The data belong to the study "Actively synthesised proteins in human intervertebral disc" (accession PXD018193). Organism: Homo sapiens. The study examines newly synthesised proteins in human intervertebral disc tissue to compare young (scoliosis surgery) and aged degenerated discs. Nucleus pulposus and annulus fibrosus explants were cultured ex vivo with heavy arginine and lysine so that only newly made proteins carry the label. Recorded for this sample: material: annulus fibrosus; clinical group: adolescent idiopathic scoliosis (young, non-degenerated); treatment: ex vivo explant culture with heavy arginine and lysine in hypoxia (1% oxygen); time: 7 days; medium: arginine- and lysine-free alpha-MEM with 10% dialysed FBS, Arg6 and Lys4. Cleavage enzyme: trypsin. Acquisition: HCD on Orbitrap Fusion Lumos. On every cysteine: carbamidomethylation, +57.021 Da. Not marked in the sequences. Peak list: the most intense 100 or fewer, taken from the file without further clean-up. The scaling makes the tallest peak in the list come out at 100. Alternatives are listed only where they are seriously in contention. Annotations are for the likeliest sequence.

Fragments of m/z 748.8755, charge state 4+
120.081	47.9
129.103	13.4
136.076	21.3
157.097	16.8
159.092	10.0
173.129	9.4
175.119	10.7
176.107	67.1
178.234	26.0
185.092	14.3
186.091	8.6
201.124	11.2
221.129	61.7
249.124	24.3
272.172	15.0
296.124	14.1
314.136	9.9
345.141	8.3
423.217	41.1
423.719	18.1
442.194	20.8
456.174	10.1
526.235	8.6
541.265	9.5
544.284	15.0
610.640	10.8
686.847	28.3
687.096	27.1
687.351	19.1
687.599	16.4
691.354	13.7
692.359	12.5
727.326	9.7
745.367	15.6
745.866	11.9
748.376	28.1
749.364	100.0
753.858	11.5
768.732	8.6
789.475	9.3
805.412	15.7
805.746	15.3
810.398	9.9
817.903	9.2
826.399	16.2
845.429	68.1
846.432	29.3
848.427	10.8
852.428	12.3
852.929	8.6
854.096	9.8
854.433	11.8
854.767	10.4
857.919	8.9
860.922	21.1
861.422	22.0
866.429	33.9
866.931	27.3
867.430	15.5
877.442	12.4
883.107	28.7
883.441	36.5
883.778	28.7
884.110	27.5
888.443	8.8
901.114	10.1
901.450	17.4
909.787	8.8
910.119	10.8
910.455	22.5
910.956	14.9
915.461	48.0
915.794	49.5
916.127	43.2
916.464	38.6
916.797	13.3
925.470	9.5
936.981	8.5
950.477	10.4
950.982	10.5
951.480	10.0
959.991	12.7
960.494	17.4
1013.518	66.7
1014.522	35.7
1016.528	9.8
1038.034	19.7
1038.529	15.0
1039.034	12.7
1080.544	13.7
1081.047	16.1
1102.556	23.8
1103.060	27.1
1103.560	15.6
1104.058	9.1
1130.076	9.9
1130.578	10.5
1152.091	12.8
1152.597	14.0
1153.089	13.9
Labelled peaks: 175.119 (y1), 272.172 (y2), 544.284 (y5), 691.354 (y6), 845.429 (y8), 423.217 (y8++), 1013.518 (y10), 753.858 (y14++), 810.398 (y15++), 860.922 (y16++), 910.455 (y17++), 959.991 (y18++), 1038.034 (y20++), 1102.556 (y21++), 1152.091 (y22++), 686.847 (y26++++), 249.124 (b2), 221.129 (a2), 296.124 (PSE-H2O internal), 314.136 (PSE internal), 345.141 (SEQ internal), 442.194 (PSEQ internal), 541.265 (PSEQV internal), 120.081 (imm F), 423.719 (y8++ iso1), 687.096 (y26++++ iso1), 687.351 (y26++++ iso2), 687.599 (y26++++ iso3), 692.359 (y6 iso1), 846.432 (y8 iso1), 861.422 (y16++ iso1), 910.956 (y17++ iso1), 960.494 (y18++ iso1), 1014.522 (y10 iso1), 1038.529 (y20++ iso1), 1039.034 (y20++ iso2), 1103.060 (y21++ iso1), 1103.560 (y21++ iso2), 1104.058 (y21++ iso3), 1152.597 (y22++ iso1), 1153.089 (y22++ iso2)
Matches:
- FTPSEQVEGVVVTLVNLEPAPGFSANPR, carrying a calcium ion in place of two protons (+37.947 Da) at an undetermined site [0.90]